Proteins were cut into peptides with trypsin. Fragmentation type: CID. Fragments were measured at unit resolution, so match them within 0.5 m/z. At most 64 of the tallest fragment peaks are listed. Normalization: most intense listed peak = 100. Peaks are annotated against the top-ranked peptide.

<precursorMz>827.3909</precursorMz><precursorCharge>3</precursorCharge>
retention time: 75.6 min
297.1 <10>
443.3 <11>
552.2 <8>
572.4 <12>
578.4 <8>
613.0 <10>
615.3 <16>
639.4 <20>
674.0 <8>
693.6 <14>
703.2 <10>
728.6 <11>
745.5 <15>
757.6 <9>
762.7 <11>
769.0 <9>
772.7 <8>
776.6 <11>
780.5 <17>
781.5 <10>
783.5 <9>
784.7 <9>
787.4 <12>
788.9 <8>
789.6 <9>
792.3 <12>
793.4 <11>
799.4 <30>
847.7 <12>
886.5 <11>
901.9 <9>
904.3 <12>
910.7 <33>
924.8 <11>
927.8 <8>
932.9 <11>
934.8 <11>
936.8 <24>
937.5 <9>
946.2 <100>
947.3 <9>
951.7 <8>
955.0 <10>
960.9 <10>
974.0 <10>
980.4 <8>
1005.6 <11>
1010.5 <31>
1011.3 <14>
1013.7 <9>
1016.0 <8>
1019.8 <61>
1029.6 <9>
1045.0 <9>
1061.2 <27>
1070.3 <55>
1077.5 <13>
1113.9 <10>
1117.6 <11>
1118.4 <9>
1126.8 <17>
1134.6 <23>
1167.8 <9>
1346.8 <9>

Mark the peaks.
  552.2 y4
  639.4 y5
  799.4 y6
  1077.5 y8
  1134.6 y9
  788.9 y13(2+)
  910.7 y15(2+)
  1019.8 y17(2+)
  1070.3 y18(2+)
  1126.8 y19(2+)
  443.3 b4
  1346.8 b12
  674.0 b12(2+)
  1010.5 y17-H2O(2+)
  572.4 b5-H2O
  886.5 b8-H2O
  693.6 b13-H2O(2+)
  1029.6 b18-H2O(2+)
  946.2 y16(2+) or y7
  1117.6 y9-NH3 or y19-H2O(2+)

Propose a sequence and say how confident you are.
1) DILTFAENPFVVGMFC(+57.02)SFETR (very high, 99%)

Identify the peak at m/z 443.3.
Ion: b4. m/z: 443.3. Corresponds to the first 4 residues (DILT), charge 1+.

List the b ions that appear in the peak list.
b4 and b12.

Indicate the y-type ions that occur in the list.
y4, y5, y6, y8, y9, y13, y15, y17, y18 and y19.

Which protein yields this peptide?
Microtubule-associated serine/threonine-protein kinase 3 (Mast3, Q3U214, Mus musculus), residues 439 to 459 (not unique: other genes encoding it, 4).